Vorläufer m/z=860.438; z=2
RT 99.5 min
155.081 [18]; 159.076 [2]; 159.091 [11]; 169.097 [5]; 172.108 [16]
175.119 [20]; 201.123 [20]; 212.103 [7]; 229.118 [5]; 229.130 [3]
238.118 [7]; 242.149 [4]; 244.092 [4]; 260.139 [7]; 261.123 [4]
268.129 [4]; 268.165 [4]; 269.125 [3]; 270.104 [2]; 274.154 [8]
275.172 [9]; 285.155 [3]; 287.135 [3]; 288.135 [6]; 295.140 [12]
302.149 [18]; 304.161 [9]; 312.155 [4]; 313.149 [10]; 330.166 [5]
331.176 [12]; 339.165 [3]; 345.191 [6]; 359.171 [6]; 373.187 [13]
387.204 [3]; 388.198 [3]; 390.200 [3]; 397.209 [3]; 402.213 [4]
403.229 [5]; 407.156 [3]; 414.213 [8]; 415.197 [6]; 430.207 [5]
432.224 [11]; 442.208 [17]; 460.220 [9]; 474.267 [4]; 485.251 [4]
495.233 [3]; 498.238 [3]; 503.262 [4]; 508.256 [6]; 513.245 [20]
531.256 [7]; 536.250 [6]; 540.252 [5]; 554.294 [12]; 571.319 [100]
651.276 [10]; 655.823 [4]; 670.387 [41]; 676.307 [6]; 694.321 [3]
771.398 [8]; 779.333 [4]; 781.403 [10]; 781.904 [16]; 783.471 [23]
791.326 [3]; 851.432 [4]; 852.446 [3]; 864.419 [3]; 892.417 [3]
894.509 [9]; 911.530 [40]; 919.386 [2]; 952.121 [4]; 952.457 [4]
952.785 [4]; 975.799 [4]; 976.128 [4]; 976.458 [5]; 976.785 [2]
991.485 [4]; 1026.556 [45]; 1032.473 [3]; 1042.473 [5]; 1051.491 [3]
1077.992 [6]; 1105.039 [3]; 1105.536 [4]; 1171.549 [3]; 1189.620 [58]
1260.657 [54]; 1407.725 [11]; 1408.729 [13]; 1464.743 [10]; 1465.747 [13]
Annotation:
175.119 y1 +R
304.161 y2 +E
403.229 y3 +V
474.267 y4 +A
571.319 y5 +P
670.387 y6 +V
783.471 y7 +I
911.530 y8 +Q
1026.556 y9 +D
1189.620 y10 +Y
1260.657 y11 +A
1407.725 y12 +F
1464.743 y13 +G
781.403 y14++ +P
159.076 b2 +TG
313.149 b4 +PG
460.220 b5 +F
531.256 b6 +A
694.321 b7 +Y
287.135 y2-NH3
554.294 y5-NH3
894.509 y8-NH3
238.118 b3-H2O
295.140 b4-H2O
442.208 b5-H2O
513.245 b6-H2O
676.307 b7-H2O
919.386 b9-H2O
1032.473 b10-H2O
285.155 a4
432.224 a5
503.262 a6
851.432 precursor-H2O++
155.081 GP internal
169.097 PA internal
212.103 GPG internal
242.149 QI internal
244.092 DQ internal
268.165 VPA internal
302.149 PGF internal
359.171 GPGF internal
373.187 PGFA internal
397.209 PAVE internal
407.156 YDQ internal
536.250 PGFAY internal
651.276 PGFAYD internal
781.904 y14++ 13C
1408.729 y12 13C
1465.747 y13 13C
Candidates, best first:
* TGPGFAYDQIVPAVER [almost certain]
Mods: none
Elemental formula: C78H118N20O24
Intensity explained: 73%
Bonds covered: 14 of 15
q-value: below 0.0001
Observed mass: 1718.861 Da
Order taken from the database: T1-G2
Likely also present: DITWASGLDENGRPIFNEDNRPGDPAAAADGAK (4+, m/z 860.90): b2 229.118, y3 275.172, b3 330.166, y4 390.200, y9 771.398

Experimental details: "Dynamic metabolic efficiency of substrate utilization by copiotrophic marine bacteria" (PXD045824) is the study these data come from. The study covers Alteromonas macleodii and Ruegeria pomeroyi DSS-3. Sample details: strain: DSS-3; material: cells; medium: acetate. The sample was digested using trypsin. The mass spectrometer used for acquisition was Orbitrap Fusion.